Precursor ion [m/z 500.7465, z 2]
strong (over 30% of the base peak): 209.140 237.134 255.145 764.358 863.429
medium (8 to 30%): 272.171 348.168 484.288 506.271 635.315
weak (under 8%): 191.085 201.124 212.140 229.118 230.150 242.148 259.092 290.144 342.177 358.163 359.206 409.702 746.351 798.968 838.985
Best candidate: HVEEFSPR
Confidence: very high
Could also be: none
Modifications: none | Molecular formula: C44H65N13O14 | Calculated monoisotopic mass: 999.4774 Da | Precursor error: +1.1 ppm | Cleavages seen: 6 of 7 | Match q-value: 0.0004 | Source protein: DNA replication licensing factor MCM6 (MCM6, Q14566) | Taxon: Homo sapiens | Measured neutral mass: 999.478 Da | Residues whose order the peaks leave open: P7-R8
What each peak is:
201.124  int VE-CO
209.140  a2
229.118  int VE
237.134  b2
255.145  y2-NH3
259.092  int EE
272.171  y2
342.177  y3-NH3
348.168  b3-H2O
358.163  int VEE
359.206  y3
506.271  y4
635.315  y5
746.351  y6-H2O
764.358  y6
863.429  y7

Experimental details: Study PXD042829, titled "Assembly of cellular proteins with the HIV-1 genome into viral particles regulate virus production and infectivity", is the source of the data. The sample derives from Homo sapiens. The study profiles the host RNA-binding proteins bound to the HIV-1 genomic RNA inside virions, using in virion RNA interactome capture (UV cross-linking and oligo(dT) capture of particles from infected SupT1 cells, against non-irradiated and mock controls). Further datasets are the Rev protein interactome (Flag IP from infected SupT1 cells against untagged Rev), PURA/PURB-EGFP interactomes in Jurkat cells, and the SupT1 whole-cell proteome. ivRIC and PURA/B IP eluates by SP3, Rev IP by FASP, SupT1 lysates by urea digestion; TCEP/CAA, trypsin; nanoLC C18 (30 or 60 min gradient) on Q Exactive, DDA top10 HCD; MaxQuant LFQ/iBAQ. Sample conditions: strain: SupT1; material: Flag immunoprecipitate from cell lysate. Protease used: trypsin. Data were collected on Q Exactive. Note that fragments of known charge are reported as if singly charged.